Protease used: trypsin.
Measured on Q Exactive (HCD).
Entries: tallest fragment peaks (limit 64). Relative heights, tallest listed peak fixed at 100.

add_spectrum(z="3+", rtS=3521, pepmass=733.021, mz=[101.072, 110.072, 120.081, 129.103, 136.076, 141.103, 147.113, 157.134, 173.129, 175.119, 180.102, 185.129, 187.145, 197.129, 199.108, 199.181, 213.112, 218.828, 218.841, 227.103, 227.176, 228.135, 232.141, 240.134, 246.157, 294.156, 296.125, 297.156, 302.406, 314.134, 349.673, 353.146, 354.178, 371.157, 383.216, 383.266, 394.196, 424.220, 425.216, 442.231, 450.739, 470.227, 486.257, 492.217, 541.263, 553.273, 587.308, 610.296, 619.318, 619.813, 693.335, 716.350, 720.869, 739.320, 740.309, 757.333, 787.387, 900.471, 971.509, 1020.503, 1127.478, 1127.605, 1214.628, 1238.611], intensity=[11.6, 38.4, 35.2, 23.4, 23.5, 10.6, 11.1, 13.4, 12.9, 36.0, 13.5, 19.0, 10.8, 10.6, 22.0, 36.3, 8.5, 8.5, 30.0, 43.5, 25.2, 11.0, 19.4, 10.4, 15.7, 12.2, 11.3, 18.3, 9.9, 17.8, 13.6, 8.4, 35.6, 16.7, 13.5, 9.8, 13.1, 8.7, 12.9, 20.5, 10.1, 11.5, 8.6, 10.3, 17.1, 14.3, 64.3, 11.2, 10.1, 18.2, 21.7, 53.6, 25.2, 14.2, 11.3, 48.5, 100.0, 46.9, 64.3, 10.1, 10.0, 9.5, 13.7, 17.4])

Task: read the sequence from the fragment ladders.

The precursor has m/z 733.021 and charge 3+, which gives a neutral mass of 2196.041 Da.

Take water plus a proton (19.018) as the start and read the y series from the C-terminus:
y1 175.119: +156.101 = R
y2 246.157: +71.038 = A
y3 383.216: +137.059 = H
y5 587.308: +204.092 = perhaps F + G (order unknown)
y6 716.350: +129.042 = E
y7 787.387: +71.037 = A
y8 900.471: +113.084 = L/I
y9 971.509: +71.038 = A
y ion 1127.605: +156.096 = perhaps R, or G + V (order unknown)
y ion 1214.628: +87.023 = S
Difference between MH+ and the last y ion: 982.42 = residues left unassigned

b series (read from the N-terminus; start 1.007, a proton):
b ion 354.178: +353.171 = residues left unassigned
b ion 425.216: +71.038 = A
b ion 553.273: +128.057 = Q
b ion 610.296: +57.023 = G
b ion 757.333: +147.037 = M(+15.99)
b ion 1127.478: +370.145 = residues left unassigned

Between the cleavages of b 757.333 and y 1214.628, by the precursor mass: 226.09 = perhaps E + P (order unknown)
Between the cleavages of b 1127.478 and y 1127.605, by the precursor mass: 57.03 = G
Between the cleavages of b 1127.478 and y 971.509, by the precursor mass: 99.07 = V

So far the sequence reads <353.171>AQGM[Oxidation]<226.09>SGVALAE<204.092>HAR, with masses in place of the unread parts. L is written for L/I.

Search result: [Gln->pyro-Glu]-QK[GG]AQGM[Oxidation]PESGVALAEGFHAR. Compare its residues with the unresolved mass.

Gap 353.171 -> [Gln->pyro-Glu]-QK[GG] (353.170)
Gap 226.09 -> PE (226.095)
Gap 204.092 -> GF (204.090)
Its calculated mass is 2196.038 Da, and the precursor gives 2196.041.

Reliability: secure
Matched peaks:
101.072 Imm-Q
110.072 Imm-H
120.081 Imm-F
157.134 internal AL-CO
175.119 y1
185.129 internal AL
199.108 internal PE-CO
213.112 b3^2
227.103 internal PE
228.135 internal GVA
246.157 y2
294.156 y5^2
296.125 internal PES-H2O
314.134 internal PES
349.673 y6-H2O^2
354.178 b2
371.157 internal PESG
383.216 y3
394.196 y7^2
425.216 b3
450.739 y8^2
470.227 internal PESGV
486.257 y9^2
492.217 b8^2
541.263 internal PESGVA
553.273 b4
587.308 y5
610.296 b5
693.335 b6-CH4SO
716.350 y6
720.869 y14^2
739.320 b6-H2O
740.309 b6-NH3
757.333 b6
787.387 y7
900.471 y8
971.509 y9
1127.478 b10
1127.605 y11
1214.628 y12